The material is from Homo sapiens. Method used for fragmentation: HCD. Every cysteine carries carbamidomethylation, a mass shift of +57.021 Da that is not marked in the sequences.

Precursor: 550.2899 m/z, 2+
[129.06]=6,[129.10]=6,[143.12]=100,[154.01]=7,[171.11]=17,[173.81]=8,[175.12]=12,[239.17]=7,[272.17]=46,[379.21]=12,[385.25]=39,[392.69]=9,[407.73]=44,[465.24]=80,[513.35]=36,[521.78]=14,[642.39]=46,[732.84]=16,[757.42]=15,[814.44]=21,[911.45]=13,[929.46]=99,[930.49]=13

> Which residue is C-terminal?
Arginine, written R.

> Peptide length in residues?
It contains 10 residues.

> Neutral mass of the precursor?
1098.565 Da = 2 × (m/z − 1.00728).

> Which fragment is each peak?
175.12 y1 +R; 272.17 y2 +P; 385.25 y3 +L; 513.35 y4 +K; 642.39 y5 +E; 757.42 y6 +D; 379.21 y6^2+; 814.44 y7 +G; 407.73 y7^2+; 929.46 y8 +D; 465.24 y8^2+; 521.78 y9^2+ +L; 171.11 b2 +GL; 911.45 y8-H2O; 143.12 a2

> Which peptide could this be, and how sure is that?
GLDGDEKLPR [0.99]

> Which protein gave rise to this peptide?
Killer cell lectin-like receptor subfamily G member 2 (KLRG2, A4D1S0), residues 238 to 247.

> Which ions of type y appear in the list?
y1, y2, y3, y4, y5, y6, y7, y8 and y9.

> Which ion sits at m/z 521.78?
m/z 521.78 corresponds to y9^2+, i.e. the last 9 residues (LDGDEKLPR), charge 2+.

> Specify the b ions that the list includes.
b2.